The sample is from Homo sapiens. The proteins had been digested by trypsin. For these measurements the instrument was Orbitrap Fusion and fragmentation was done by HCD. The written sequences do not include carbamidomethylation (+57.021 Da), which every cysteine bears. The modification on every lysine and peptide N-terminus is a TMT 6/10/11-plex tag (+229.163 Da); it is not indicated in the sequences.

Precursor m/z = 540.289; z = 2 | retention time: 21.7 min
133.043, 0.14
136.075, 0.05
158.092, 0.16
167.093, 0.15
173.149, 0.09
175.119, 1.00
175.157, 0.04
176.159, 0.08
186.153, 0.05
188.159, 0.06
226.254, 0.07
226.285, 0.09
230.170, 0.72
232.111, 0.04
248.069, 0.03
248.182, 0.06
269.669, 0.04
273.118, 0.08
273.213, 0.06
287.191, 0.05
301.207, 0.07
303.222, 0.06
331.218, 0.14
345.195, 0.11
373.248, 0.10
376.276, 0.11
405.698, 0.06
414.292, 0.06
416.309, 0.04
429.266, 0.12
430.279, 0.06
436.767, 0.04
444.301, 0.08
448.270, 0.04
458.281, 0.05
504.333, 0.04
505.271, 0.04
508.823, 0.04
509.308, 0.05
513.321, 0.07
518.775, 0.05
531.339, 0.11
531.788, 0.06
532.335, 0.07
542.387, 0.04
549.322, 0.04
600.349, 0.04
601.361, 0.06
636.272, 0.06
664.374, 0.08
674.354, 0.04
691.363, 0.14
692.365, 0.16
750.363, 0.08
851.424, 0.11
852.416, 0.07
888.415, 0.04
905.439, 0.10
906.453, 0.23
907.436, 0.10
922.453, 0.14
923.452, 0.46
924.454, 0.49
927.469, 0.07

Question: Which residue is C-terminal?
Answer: Arginine, i.e. R.

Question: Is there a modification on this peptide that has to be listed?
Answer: Nope.

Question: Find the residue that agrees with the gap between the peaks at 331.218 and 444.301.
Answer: The residue mass of leucine or isoleucine (L/I) is 113.084, which matches the gap of 113.083.

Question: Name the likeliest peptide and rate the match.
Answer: TLSCVDR
Posterior probability: 0.95

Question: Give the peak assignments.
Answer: 175.119 = y1, 230.170 = intact tag, 158.092 = y1-NH3, 133.043 = imm(C(cam)), 331.218 = b1, 691.363 = b4, 273.118 = y2-NH3, 444.301 = b2, 513.321 = b3-H2O, 303.222 = a1, 636.272 = y5, 416.309 = a2